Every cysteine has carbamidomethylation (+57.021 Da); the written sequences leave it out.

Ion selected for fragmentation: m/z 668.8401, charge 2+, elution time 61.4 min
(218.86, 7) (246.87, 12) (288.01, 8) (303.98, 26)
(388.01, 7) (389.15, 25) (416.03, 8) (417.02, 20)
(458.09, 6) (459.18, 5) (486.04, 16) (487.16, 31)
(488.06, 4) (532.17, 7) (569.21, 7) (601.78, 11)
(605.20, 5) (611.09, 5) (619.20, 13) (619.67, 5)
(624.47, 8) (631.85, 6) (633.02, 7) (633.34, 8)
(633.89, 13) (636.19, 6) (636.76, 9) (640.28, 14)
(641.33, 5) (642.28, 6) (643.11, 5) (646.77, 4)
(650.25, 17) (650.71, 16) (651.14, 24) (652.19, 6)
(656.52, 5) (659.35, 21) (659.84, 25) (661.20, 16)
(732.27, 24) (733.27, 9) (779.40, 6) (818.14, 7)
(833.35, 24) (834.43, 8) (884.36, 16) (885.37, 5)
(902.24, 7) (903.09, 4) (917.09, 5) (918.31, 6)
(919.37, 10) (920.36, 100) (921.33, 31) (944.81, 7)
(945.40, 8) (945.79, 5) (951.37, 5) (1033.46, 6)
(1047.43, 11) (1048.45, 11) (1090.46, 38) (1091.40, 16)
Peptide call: VFGISTAEDIER (prob. 0.99)
Modified residues: none; Theoretical neutral mass: 1335.6670 Da; Mass error: -1.0 ppm; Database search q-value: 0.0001; Precursor neutral mass: 1335.666 Da
Ion assignments:
ion	m/z
y4	532.17
y5	661.20
y6	732.27
y7	833.35
y8	920.36
y10	1090.46
y11(2+)	619.20
b2	246.87
b6	605.20
b5-H2O	486.04
a4	389.15
y2 or b3	303.98
y3 or b4	417.02
p-H2O(2+)	659.84
y6 iso1	733.27
y7 iso1	834.43
y8 iso1	921.33
y10 iso1	1091.40

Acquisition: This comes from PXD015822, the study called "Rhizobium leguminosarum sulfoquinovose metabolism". The origin of the sample is Rhizobium cf. leguminosarum. Enzymatic digestion was performed using trypsin. Setup: LTQ Orbitrap Elite, CID. Fragment masses are of low resolution, good to about 0.5 m/z.